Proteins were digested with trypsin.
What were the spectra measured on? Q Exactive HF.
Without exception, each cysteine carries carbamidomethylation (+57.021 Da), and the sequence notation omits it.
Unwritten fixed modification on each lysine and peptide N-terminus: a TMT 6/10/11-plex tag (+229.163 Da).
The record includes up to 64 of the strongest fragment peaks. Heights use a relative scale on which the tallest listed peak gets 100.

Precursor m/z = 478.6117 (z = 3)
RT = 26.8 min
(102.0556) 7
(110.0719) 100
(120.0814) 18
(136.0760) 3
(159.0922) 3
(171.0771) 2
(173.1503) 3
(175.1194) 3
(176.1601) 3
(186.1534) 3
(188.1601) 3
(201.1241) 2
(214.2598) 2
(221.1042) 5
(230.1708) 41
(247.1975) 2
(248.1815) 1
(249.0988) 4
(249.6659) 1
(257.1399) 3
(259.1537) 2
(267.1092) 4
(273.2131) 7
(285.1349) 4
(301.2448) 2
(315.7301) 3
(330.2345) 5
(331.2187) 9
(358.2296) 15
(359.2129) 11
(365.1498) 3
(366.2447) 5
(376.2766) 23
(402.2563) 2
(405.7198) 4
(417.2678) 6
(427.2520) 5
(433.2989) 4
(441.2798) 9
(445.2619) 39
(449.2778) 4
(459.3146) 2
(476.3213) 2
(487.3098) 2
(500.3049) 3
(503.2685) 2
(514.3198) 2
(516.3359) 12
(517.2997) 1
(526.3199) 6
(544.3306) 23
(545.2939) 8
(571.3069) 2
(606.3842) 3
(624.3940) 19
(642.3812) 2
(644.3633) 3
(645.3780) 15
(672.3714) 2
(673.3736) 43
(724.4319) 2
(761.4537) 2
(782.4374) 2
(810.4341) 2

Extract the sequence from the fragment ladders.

The precursor at m/z 478.6117, charge 3+, has a neutral mass of 1432.813 Da.

y ladder, starting at 19.018 for water plus a proton, read from the C-terminus:
y1 376.2766: +357.2588 = K(+229.16)
y3 624.3940: +248.1174 = tentatively F + T, order unknown
y4 761.4537: +137.0597 = H
What is left from the last y ion to MH+: 672.37 = a gap of unknown composition

With a proton (1.007) as the starting point, the b ladder from the N-terminus reads:
b1 358.2296: +357.2223 = Q with the terminal +229.16
b2 445.2619: +87.0323 = S
b3 544.3306: +99.0687 = V
b4 673.3736: +129.0430 = E
b5 810.4341: +137.0605 = H
End of the b ladder to MH+ - H2O: 605.38 = a gap of unknown composition

The steps fix QSVEH(248.1174 Da)K, where a mass stands for residues that they leave open.

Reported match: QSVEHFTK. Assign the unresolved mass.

FT accounts for the 248.1174 gap (calc. 248.116).
Total: 1432.808 Da calculated, 1432.813 Da from the precursor.

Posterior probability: 99%
Labelled peaks: y1 (376.28), y3 (624.39), y4 (761.45), b1 (358.23), b2 (445.26), b3 (544.33), b4 (673.37), b5 (810.43), b5 2+ (405.72), y2-H2O (459.31), y3-H2O (606.38), b2-H2O (427.25), b3-H2O (526.32), a1 (330.23), a2 (417.27), a3 (516.34), a4 (645.38), a5 (782.44), EH-H2O internal (249.10), HF-CO internal (257.14), EH internal (267.11), HF internal (285.13), Imm-E (102.06), Imm-H (110.07), Imm-F (120.08), intact tag (230.17)